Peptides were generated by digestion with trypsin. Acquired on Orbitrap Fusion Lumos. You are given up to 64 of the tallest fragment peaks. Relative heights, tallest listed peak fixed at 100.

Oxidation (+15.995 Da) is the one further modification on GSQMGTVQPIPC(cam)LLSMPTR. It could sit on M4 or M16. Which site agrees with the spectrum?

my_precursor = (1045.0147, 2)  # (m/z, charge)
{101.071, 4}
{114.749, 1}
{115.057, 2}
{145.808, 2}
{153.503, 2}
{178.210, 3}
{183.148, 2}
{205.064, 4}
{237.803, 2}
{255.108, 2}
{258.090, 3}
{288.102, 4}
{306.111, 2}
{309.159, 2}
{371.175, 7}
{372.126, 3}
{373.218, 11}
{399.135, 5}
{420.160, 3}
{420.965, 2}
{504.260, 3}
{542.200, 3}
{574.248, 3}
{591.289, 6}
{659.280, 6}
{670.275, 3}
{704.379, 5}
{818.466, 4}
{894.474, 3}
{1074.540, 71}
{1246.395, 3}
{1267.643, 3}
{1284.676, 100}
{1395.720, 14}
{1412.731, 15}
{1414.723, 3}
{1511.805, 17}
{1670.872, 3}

The site is M4, and the peptide is written GSQM(ox)GTVQPIPC(cam)LLSMPTR. The modification must be on M4, not on M16, to fit y9 at 1074.540, y11 at 1284.676 and y13 at 1511.805.

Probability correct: 99%
Ion assignments:
101.071	imm Q
205.064	internal M(ox)G
255.108	b3-H2O
258.090	internal PC(cam)
288.102	internal M(ox)GT-H2O
306.111	internal M(ox)GT
371.175	internal IPC(cam)
373.218	y3
504.260	y4
591.289	y5
659.280	b7-H2O
704.379	y6
1074.540	y9
1267.643	y11-NH3
1284.676	y11
1395.720	y12-NH3
1412.731	y12
1511.805	y13